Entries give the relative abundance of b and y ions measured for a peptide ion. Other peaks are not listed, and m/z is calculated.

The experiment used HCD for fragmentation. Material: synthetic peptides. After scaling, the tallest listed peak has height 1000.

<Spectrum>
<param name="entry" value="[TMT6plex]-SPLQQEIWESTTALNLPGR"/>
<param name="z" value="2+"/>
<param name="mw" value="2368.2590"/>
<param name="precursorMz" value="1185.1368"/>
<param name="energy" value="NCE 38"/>
<masses>175.119 317.202 329.193 414.255 442.277 527.339 556.320 655.398 669.404 740.441 783.456 841.489 912.499 942.537 1025.583 1029.569 1158.611 1211.662 1344.691 1457.775 1586.817 1714.876</masses>
<heights>170 1000 660 60 180 350 190 420 120 100 250 90 530 90 320 300 200 100 240 110 40 60</heights>
<assignment>"y1" "b1" "y3" "b2" "y4" "b3" "y5" "b4" "y6" "y7" "b5" "y8" "b6" "y9" "b7" "y10" "y11" "b8" "y12" "y13" "y14" "y15"</assignment>
</Spectrum>

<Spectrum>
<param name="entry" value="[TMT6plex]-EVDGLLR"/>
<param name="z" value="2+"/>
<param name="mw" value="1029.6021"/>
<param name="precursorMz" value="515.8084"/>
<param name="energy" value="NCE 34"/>
<masses>175.119 288.203 359.213 458.309 573.308 630.330 672.404 743.414 856.498</masses>
<heights>640 20 180 1000 810 310 140 610 210</heights>
<assignment>"y1" "y2" "b1" "y4" "b3" "b4" "y6" "b5" "b6"</assignment>
</Spectrum>

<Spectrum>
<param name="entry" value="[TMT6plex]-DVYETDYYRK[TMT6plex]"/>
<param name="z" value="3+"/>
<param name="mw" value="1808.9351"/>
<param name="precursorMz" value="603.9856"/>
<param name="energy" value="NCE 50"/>
<masses>345.197 348.224 376.276 429.755 444.266 607.329 736.371 837.419 858.503 952.446</masses>
<heights>1000 10 350 80 560 330 170 30 30 150</heights>
<assignment>"b1" "y3^2" "y1" "y4^2" "b2" "b3" "b4" "b5" "y4" "b6"</assignment>
</Spectrum>

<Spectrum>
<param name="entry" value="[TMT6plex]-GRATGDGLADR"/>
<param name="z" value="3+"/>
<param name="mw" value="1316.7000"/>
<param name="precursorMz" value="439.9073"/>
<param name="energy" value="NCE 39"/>
<masses>175.119 222.150 290.146 361.183 394.217 422.727 474.267 479.269 514.788 531.289 572.301 646.315 703.337 844.447 875.422</masses>
<heights>1000 100 50 280 850 350 100 250 80 700 390 100 120 60 70</heights>
<assignment>"y1" "b2^2" "y2" "y3" "b6^2" "b7^2" "y4" "b8^2" "b9^2" "y5" "b10^2" "y6" "y7" "b7" "y9"</assignment>
</Spectrum>

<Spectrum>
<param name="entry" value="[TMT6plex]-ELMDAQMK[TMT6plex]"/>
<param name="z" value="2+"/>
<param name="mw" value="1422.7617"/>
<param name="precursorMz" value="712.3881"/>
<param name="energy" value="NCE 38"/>
<masses>359.213 376.276 472.297 507.316 603.337 635.375 706.412 718.364 789.401 821.439 917.460 952.479 1048.500 1065.563</masses>
<heights>780 690 500 320 230 220 700 1000 270 290 410 210 130 200</heights>
<assignment>"b1" "y1" "b2" "y2" "b3" "y3" "y4" "b4" "b5" "y5" "b6" "y6" "b7" "y7"</assignment>
</Spectrum>

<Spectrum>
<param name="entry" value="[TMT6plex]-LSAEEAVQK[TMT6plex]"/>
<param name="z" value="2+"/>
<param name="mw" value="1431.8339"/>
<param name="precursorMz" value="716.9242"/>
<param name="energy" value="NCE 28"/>
<masses>343.254 376.276 430.286 501.323 504.334 603.403 630.366 674.440 759.409 803.482 830.446 929.514 932.525 1003.562 1057.573 1090.594</masses>
<heights>1000 770 430 320 850 370 500 530 590 370 470 420 240 220 310 590</heights>
<assignment>"b1" "y1" "b2" "b3" "y2" "y3" "b4" "y4" "b5" "y5" "b6" "b7" "y6" "y7" "b8" "y8"</assignment>
</Spectrum>

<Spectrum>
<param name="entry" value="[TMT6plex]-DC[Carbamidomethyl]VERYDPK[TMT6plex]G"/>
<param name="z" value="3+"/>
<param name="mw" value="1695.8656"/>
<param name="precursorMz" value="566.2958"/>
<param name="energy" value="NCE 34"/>
<masses>265.679 345.197 433.297 445.224 482.774 505.228 526.755 530.350 547.296 584.269 604.296 645.377 676.845 733.339 808.440 1167.530</masses>
<heights>40 120 50 90 50 70 20 920 20 1000 90 40 70 70 20 20</heights>
<assignment>"y3^2" "b1" "y2" "b5^2" "y6^2" "b2" "b6^2" "y3" "y7^2" "b7^2" "b3" "y4" "y9^2" "b4" "y5" "b7"</assignment>
</Spectrum>

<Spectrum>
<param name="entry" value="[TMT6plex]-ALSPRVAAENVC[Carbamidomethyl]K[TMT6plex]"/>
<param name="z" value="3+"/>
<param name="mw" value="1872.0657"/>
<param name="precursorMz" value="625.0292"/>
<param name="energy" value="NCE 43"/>
<masses>268.657 301.207 375.212 376.276 377.742 414.291 427.276 462.795 498.314 501.323 536.306 562.835 598.376 619.856 635.375 638.356 669.391 686.882 730.398 749.418 786.940 878.460 949.497 1020.535 1119.603 1124.662 1238.705</masses>
<heights>30 610 10 640 360 550 40 50 60 1000 820 220 30 330 220 20 70 70 50 270 50 110 100 110 60 50 60</heights>
<assignment>"y2^2" "b1" "y4^2" "y1" "b5^2" "b2" "b6^2" "b7^2" "b8^2" "b3" "y2" "b9^2" "b4" "b10^2" "y3" "y9^2" "b11^2" "y10^2" "y11^2" "y4" "y12^2" "y5" "y6" "y7" "y8" "b9" "b10"</assignment>
</Spectrum>

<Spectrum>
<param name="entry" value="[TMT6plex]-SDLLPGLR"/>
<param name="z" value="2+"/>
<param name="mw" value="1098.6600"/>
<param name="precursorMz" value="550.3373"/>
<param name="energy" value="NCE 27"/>
<masses>175.119 288.203 317.202 432.229 442.277 545.313 555.361 658.397 668.445 783.472 925.556</masses>
<heights>760 20 80 1000 270 220 90 930 810 80 230</heights>
<assignment>"y1" "y2" "b1" "b2" "y4" "b3" "y5" "b4" "y6" "y7" "b7"</assignment>
</Spectrum>

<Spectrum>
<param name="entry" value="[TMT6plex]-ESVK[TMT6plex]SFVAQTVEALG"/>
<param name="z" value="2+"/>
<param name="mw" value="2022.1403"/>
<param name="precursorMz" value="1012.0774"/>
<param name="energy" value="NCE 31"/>
<masses>189.123 359.213 446.245 545.313 618.374 653.892 717.922 768.445 817.980 882.501 902.571 918.019 974.561 989.603 1136.672 1235.740 1306.777 1434.836</masses>
<heights>20 20 10 20 120 100 260 490 320 1000 30 940 220 20 30 50 40 30</heights>
<assignment>"y2" "b1" "b2" "b3" "b7^2" "b8^2" "b9^2" "b10^2" "b11^2" "b12^2" "b4" "b13^2" "b14^2" "b5" "b6" "b7" "b8" "b9"</assignment>
</Spectrum>

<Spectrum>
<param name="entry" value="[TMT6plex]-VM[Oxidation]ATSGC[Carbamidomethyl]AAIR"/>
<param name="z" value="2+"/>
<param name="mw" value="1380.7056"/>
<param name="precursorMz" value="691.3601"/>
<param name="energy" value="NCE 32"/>
<masses>175.119 288.203 329.239 359.240 476.274 547.311 590.308 647.329 648.359 734.361 735.391 792.412 835.409 906.446 952.443 1023.480 1053.482 1094.517 1207.601</masses>
<heights>1000 42 1000 52 156 94 42 219 115 312 146 83 292 427 125 198 479 542 219</heights>
<assignment>"y1" "y2" "b1" "y3" "b2" "b3" "y5" "y6" "b4" "y7" "b5" "b6" "y8" "y9" "b7" "b8" "y10" "b9" "b10"</assignment>
</Spectrum>

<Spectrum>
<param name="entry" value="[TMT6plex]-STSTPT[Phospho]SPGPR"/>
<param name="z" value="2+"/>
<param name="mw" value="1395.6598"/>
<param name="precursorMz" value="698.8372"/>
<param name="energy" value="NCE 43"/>
<masses>175.119 272.172 317.202 329.193 418.250 426.246 505.282 513.278 606.330</masses>
<heights>870 110 450 90 330 510 470 360 1000</heights>
<assignment>"y1" "y2" "b1" "y3" "b2" "y4" "b3" "y5" "b4"</assignment>
</Spectrum>

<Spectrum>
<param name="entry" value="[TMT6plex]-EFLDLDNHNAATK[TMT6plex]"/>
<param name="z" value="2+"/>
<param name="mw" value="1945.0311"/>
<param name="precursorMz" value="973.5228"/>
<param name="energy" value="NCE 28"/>
<masses>359.213 376.276 477.323 506.281 548.361 606.830 664.328 699.846 733.441 734.392 785.889 794.420 847.476 870.500 962.503 984.542 1076.546 1099.569 1212.653 1327.680 1398.685 1440.764 1469.722 1570.770 1587.833</masses>
<heights>270 350 300 290 270 40 80 60 350 1000 60 210 200 200 810 750 140 250 520 270 80 80 90 50 70</heights>
<assignment>"b1" "y1" "y2" "b2" "y3" "y9^2" "b9^2" "b10^2" "y5" "b4" "b12^2" "y12^2" "b5" "y6" "b6" "y7" "b7" "y8" "y9" "y10" "b10" "y11" "b11" "b12" "y12"</assignment>
</Spectrum>

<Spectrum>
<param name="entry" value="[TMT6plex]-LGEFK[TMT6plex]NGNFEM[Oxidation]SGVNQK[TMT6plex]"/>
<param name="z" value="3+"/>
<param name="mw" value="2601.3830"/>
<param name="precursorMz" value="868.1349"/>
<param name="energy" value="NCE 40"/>
<masses>343.254 376.276 400.276 504.334 517.326 529.318 574.347 602.858 618.377 659.880 676.387 717.446 733.414 774.467 797.935 861.499 1008.535 1033.645 1147.688 1318.752 1594.863</masses>
<heights>540 1000 250 490 150 620 180 150 810 700 220 280 310 620 420 500 30 80 140 90 60</heights>
<assignment>"b1" "y1" "b2" "y2" "b5^2" "b3" "b6^2" "b7^2" "y3" "b8^2" "b4" "y4" "b9^2" "y5" "b10^2" "y6" "y7" "b5" "b6" "b8" "b10"</assignment>
</Spectrum>